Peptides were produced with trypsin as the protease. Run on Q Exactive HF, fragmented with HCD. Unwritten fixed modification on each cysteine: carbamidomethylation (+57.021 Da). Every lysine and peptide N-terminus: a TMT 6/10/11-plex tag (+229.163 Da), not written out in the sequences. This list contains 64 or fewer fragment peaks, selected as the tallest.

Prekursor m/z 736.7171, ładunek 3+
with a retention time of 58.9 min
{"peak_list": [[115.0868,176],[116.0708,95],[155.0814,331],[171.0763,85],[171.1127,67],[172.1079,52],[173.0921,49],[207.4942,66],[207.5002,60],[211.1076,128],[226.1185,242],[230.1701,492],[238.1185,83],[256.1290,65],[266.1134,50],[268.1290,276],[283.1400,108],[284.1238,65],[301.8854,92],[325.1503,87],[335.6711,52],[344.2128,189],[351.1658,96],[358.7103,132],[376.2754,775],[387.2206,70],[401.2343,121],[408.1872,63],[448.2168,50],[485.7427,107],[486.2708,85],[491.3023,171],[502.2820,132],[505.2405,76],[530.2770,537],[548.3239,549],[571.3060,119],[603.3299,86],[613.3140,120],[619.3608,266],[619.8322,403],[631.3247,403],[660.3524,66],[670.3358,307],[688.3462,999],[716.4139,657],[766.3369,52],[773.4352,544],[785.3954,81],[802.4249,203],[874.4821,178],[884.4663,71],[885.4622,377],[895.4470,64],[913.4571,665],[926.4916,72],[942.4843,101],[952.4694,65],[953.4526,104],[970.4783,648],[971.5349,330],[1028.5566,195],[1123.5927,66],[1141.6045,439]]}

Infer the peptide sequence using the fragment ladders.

Precursor neutral mass is 2207.129 Da (m/z 736.7171, charge state 3+).

y series from the C-terminal end, starting value H2O + H+ (19.018):
y1 376.2754: +357.2576 = K(+229.16)
y2 491.3023: +115.0269 = D
y3 548.3239: +57.0216 = G
y4 619.3608: +71.0369 = A
y5 716.4139: +97.0531 = P
y6 773.4352: +57.0213 = G
y7 874.4821: +101.0469 = T
y8 971.5349: +97.0528 = P
y9 1028.5566: +57.0217 = G
y10 1141.6045: +113.0479 = P(+15.99)
From: last y ion; to: whole peptide (MH+); difference: 1066.53 = an unread stretch

b series (read from the N-terminus; start 1.007, a proton):
b1 344.2128: +343.2055 = N with the terminal +229.16
b2 401.2343: +57.0215 = G
b3 530.2770: +129.0427 = E
b4 631.3247: +101.0477 = T
b5 688.3462: +57.0215 = G
b6 785.3954: +97.0492 = P
b7 913.4571: +128.0617 = Q
b8 970.4783: +57.0212 = G

b 970.4783 plus y 1141.6045 differs from the neutral mass plus two protons by 97.06 = P

Assigned peptide NGETGPQGPP[Oxidation]GPTGPAGDK, theoretical mass 2207.122 Da.

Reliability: 0.90
What each peak is: y(1) = 376.2754, y(2) = 491.3023, y(3) = 548.3239, y(4) = 619.3608, y(5) = 716.4139, y(5) 2+ = 358.7103, y(6) = 773.4352, y(6) 2+ = 387.2206, y(7) = 874.4821, y(8) = 971.5349, y(8) 2+ = 486.2708, y(9) = 1028.5566, y(10) = 1141.6045, y(10) 2+ = 571.3060, y(11) 2+ = 619.8322, b(1) = 344.2128, b(2) = 401.2343, b(3) = 530.2770, b(4) = 631.3247, b(5) = 688.3462, b(6) = 785.3954, b(7) = 913.4571, b(8) = 970.4783, y(10)-H2O = 1123.5927, b(4)-H2O = 613.3140, b(5)-H2O = 670.3358, b(7)-H2O = 895.4470, b(8)-H2O = 952.4694, b(8)-NH3 = 953.4526, a(3) = 502.2820, a(4) = 603.3299, a(5) = 660.3524, a(7) = 885.4622, a(8) = 942.4843, int(GP) = 155.0814, int(P[Oxidation]G) = 171.0763, int(PP[Oxidation]) = 211.1076, int(PQ) = 226.1185, int(TGP-H2O) = 238.1185, int(TGP) = 256.1290, int(GPP[Oxidation]) = 268.1290, int(GPQ) = 283.1400, int(GPP[Oxidation]G) = 325.1503, whole tag = 230.1701